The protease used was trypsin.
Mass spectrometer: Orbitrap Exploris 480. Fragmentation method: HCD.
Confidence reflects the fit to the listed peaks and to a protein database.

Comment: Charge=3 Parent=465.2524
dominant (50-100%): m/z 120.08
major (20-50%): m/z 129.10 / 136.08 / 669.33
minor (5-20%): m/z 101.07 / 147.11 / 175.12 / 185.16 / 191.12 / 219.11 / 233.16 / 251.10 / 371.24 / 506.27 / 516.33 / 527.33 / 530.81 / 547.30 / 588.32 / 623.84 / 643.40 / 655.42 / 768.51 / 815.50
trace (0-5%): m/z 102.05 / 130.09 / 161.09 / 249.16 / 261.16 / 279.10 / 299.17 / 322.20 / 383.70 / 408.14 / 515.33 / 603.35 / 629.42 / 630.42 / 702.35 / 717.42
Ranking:
1) FADYELKGVPVR: very high
Modified residues: none
Chemical formula: C65H100N16O18
Precursor mass error: -3.4 ppm
Bonds covered: 8 of 11
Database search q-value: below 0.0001
Order taken from the database: Y4-E5, G8-V9, P10-V11
Peak identities:
y1 175.12
y3 371.24
y5 527.33
y6 655.42
y7 768.51
y9^2 530.81
y10^2 588.32
y11^2 623.84
b2 219.11
a2 191.12
internal DY-CO 251.10
internal DY 279.10
internal DYE 408.14
immonium E 102.05
immonium F 120.08
immonium Y 136.08